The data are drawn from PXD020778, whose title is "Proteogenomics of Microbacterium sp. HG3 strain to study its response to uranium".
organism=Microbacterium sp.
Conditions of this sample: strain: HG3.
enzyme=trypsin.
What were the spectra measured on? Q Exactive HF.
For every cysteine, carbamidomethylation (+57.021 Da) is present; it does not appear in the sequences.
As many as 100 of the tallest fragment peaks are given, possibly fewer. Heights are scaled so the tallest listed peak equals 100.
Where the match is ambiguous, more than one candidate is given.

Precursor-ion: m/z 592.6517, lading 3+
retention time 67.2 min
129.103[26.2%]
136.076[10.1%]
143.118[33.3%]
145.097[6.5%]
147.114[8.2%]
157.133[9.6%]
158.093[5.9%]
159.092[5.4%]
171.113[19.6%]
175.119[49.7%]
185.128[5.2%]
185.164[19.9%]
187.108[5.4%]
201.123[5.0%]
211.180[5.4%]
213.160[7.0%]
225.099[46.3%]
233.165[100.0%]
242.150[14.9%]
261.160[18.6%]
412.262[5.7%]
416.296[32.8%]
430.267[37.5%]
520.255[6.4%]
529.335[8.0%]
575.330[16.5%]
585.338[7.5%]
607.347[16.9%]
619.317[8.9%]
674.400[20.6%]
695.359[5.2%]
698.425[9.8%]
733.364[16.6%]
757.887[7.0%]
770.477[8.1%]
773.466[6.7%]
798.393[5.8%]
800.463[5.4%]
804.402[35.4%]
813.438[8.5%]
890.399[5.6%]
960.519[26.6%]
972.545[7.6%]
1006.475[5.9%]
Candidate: RDFTVNAMALQVPSVK
Match probability: 0.99
Calculated monoisotopic mass: 1774.9400 Da | Mass error: -3.8 ppm | Bonds covered: 8 of 15 | Neutral mass: 1774.933 Da
Identified fragments: 129.103 -> y1-H2O; 147.114 -> y1; 412.262 -> y4-H2O; 430.267 -> y4; 520.255 -> b4; 529.335 -> y5; 619.317 -> b5; 733.364 -> b6; 770.477 -> y7; 804.402 -> b7; 972.545 -> y9; 1006.475 -> b9